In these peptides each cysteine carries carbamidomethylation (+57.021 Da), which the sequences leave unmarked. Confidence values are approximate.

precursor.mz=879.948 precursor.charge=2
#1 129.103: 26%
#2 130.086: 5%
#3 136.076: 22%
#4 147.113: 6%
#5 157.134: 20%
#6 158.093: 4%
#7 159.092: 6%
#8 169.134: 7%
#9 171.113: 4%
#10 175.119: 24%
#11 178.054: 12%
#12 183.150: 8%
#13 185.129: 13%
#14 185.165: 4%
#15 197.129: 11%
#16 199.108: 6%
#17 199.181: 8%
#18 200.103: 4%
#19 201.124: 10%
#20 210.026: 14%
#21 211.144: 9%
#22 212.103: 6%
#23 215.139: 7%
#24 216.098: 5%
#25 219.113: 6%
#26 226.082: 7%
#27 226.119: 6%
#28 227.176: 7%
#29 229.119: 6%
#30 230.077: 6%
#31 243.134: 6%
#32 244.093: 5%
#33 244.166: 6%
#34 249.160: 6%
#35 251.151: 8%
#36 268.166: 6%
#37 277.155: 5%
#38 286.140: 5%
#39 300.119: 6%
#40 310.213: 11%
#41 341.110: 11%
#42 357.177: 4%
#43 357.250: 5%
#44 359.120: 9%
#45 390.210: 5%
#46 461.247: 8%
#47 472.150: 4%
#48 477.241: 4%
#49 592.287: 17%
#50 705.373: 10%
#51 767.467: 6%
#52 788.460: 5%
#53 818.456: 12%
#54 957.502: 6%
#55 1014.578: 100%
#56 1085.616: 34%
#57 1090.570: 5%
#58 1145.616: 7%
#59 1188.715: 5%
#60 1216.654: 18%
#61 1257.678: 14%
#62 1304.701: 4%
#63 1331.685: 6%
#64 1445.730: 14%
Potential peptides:
* ALENDMAPVLIMATNR: 99%
Modifications: none; Molecular formula: C74H127N21O24S2; Calculated monoisotopic mass: 1757.8804 Da; Intensity explained: 60%; Order not fixed by the main ion series: A1-L2, P8-V9, T14-N15
Annotated peaks: 157.134 [a2], 158.093 [y1-NH3], 169.134 [int. PV-CO], 175.119 [y1], 185.129 [b2], 197.129 [int. PV], 199.181 [int. LI-CO], 215.139 [int. LE-CO], 216.098 [int. TN], 226.082 [int. EN-H2O], 227.176 [int. LI], 230.077 [int. ND], 243.134 [int. LE], 244.093 [int. EN], 268.166 [int. APV], 310.213 [int. PVL], 341.110 [int. END-H2O], 357.177 [int. LEN], 359.120 [int. END], 390.210 [y3], 461.247 [y4], 592.287 [y5], 705.373 [y6], 818.456 [y7], 1014.578 [y9], 1085.616 [y10], 1216.654 [y11], 1331.685 [y12], 1445.730 [y13]

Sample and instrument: The peptides result from digestion with trypsin. Peptides were fragmented with HCD and the spectra were recorded on Q Exactive.